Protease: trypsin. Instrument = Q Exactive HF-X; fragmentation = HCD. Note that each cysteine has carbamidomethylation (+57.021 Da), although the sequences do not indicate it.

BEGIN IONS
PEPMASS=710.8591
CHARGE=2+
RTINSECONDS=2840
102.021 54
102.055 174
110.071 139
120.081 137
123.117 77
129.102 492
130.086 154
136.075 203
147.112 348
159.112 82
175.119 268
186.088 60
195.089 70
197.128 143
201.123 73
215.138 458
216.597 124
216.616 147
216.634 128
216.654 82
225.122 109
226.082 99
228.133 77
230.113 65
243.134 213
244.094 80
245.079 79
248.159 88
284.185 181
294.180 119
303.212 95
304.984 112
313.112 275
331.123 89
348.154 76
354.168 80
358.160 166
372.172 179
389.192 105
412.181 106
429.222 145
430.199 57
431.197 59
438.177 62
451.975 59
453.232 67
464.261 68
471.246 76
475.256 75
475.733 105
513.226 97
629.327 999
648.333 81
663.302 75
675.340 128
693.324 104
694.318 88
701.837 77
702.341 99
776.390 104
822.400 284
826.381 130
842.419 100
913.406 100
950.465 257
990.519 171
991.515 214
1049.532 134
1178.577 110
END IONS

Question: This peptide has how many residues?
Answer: Its length is 12 residues.

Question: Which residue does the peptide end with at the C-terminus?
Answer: K, lysine.

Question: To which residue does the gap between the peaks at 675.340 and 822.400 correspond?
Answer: The separation is 147.060, consistent with phenylalanine (F) at residue mass 147.068.

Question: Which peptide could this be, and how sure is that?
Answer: ELEVQFAEGDRK (confidence 99%)

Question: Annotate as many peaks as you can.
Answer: 147.112: y1+ | 303.212: y2+ | 475.256: y4+ | 675.340: y6+ | 822.400: y7+ | 950.465: y8+ | 475.733: y8++ | 1049.532: y9+ | 1178.577: y10+ | 243.134: b2+ | 372.172: b3+ | 471.246: b4+ | 129.102: y1-H2O+ | 130.086: y1-NH3+ | 225.122: b2-H2O+ | 354.168: b3-H2O+ | 453.232: b4-H2O+ | 102.055: a1+ | 215.138: a2+ | 702.341: parent-NH3++ | 348.154: FAE internal | 120.081: immonium F

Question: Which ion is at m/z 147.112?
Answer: Ion: y1+. m/z: 147.112. Corresponds to the last residue (K), charge 1+.

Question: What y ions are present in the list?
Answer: y1, y2, y4, y6, y7, y8, y9 and y10.